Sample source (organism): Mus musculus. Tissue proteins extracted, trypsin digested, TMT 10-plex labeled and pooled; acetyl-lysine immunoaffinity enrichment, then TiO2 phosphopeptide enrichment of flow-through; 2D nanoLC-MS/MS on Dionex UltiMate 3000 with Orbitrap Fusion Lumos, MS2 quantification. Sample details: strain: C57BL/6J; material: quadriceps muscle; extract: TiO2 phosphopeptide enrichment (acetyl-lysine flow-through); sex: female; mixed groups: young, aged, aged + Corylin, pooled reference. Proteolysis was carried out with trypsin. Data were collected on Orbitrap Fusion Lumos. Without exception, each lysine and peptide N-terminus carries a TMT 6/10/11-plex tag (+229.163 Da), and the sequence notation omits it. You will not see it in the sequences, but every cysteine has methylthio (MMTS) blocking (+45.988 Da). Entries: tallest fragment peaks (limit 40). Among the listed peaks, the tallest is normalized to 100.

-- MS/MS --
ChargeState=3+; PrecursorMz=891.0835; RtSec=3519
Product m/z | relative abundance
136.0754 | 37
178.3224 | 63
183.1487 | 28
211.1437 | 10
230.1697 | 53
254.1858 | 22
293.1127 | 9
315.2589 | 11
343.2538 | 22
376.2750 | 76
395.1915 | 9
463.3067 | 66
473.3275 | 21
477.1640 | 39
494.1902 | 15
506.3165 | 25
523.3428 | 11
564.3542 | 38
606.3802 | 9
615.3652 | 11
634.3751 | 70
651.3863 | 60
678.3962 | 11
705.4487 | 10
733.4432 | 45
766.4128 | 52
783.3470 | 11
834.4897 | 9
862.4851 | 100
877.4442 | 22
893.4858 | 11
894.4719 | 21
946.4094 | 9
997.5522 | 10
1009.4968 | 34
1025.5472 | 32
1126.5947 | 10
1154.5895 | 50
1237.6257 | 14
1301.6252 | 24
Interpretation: SLSGQY(ph)SCTATNPIGSASSGAK
Probability: 55%
Measured neutral mass: 2670.229 Da
Fragment ions: y1 at 376.28, y5 at 678.40, y8 at 893.49, Y immonium at 136.08, cleaved tag at 230.17